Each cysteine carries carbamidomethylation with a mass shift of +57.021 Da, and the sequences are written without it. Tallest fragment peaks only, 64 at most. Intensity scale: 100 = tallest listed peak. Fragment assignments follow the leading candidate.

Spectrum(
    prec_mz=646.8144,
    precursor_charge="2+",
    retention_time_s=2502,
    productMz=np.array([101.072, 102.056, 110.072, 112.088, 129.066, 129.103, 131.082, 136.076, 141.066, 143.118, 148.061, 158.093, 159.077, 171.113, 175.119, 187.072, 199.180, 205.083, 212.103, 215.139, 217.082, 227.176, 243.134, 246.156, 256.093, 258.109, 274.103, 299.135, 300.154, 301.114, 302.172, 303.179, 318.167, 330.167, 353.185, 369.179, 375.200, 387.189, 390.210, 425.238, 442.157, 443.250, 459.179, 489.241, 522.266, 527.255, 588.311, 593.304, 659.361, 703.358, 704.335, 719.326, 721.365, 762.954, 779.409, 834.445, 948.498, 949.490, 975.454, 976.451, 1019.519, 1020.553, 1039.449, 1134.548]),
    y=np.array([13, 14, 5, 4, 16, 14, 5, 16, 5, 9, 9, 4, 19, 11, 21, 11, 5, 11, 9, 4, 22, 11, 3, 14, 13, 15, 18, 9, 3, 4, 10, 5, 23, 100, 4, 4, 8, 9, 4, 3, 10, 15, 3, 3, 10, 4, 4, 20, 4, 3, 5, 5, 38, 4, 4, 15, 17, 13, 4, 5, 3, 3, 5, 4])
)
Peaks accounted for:
101.072: imm Q
102.056: imm E
112.088: imm R-NH3
131.082: a2+
141.066: b2-H2O+
158.093: y1-NH3+
159.077: b2+
175.119: y1+
246.156: y2+
256.093: b3-H2O+
274.103: b3+
301.114: int DAN
375.200: y3+
442.157: b5-NH3+
459.179: b5+
522.266: y4+
593.304: y5+
703.358: y6-H2O+
704.335: y6-NH3+
721.365: y6+
834.445: y7+
948.498: y8+
1019.519: y9+
1134.548: y10+
Sequence: ASDANIQAFEAR
Match confidence: high
PTMs: none
Chemical formula: C54H85N17O20
Theoretical neutral mass: 1291.6157 Da
Bond coverage: 10 of 11
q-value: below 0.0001
Protein: Large ribosomal subunit protein bL9 (rplI, A1B0F6)
Species: Paracoccus denitrificans
Observed mass: 1291.614 Da

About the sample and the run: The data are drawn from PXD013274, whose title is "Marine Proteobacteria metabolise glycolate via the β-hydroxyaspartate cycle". The sample derives from Paracoccus denitrificans PD1222. Conditions of this sample: strain: PD1222; material: cells; time: mid-exponential phase; extract: SDS lysate, tryptic peptides (SP3). Protease: trypsin. Measured on Q Exactive.